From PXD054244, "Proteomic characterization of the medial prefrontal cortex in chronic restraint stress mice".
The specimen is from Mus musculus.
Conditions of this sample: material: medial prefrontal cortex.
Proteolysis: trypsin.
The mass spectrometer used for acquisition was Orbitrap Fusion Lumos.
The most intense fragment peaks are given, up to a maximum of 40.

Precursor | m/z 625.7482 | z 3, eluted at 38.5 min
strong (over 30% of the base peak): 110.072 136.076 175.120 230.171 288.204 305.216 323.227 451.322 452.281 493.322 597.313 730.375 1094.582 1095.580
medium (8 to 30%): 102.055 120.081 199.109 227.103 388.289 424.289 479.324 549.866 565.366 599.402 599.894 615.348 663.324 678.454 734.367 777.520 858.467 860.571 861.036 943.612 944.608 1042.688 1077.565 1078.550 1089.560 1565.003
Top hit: (tmtpro)-K(tmtpro)TFIVLNK(tmtpro)
Probability correct: 0.99
Error: +2.8 ppm
Matched intensity: 22%
Bonds covered: 5 of 7
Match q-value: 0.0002
Measured neutral mass: 1874.223 Da
Order not shown by the fragments: K1-F3
Peak identities:
| m/z | ion |
|---|---|
| 120.081 | Imm-F |
| 305.216 | intact tag |
| 451.322 | y1 |
| 493.322 | b3++ |
| 549.866 | b4++ |
| 565.366 | y2 |
| 599.402 | b5++ |
| 678.454 | y3 |
| 777.520 | y4 |